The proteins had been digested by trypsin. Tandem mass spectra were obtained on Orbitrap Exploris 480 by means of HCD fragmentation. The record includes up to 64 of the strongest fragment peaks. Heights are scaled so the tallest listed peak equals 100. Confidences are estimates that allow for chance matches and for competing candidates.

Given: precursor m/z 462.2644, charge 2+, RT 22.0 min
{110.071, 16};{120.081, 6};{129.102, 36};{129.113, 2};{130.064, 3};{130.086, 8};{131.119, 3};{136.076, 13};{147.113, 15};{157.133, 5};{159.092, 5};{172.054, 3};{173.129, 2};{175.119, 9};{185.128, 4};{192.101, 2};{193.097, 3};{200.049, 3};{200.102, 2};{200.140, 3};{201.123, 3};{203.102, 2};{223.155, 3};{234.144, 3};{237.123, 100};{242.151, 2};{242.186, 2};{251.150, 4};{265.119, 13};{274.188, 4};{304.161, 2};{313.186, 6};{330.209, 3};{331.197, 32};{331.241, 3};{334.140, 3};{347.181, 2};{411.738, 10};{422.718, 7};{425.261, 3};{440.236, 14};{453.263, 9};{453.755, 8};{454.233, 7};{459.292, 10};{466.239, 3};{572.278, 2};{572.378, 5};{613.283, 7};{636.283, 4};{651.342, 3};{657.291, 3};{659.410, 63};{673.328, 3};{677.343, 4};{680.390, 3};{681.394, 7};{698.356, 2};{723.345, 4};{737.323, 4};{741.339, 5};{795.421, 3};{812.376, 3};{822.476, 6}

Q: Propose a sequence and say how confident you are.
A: TYSLKPSK
Conf.: high, 99%

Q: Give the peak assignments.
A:
ion	m/z
a2+	237.12
y6+	659.41
y1-H2O+	129.10
y3+	331.20
y1+	147.11
b2+	265.12
imm(Y)	136.08
y4+	459.29
y7++	411.74
precursor-H2O++	453.26
precursor-NH3++	453.76
y1-NH3+	130.09
y7+	822.48
y3-H2O+	313.19
y5+	572.38
b3-H2O+	334.14
y6++	330.21
int(SL)	201.12
y2+	234.14
int(SL-CO)	173.13
int(LK)	242.19

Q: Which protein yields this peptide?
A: Nipsnap homolog 3A (C. elegans) (Nipsnap3b, A0A8I6G695), residues 70 to 77; the same sequence is also encoded elsewhere (other genes: 1).

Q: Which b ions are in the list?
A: b2.

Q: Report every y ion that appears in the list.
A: y1, y2, y3, y4, y5, y6 and y7.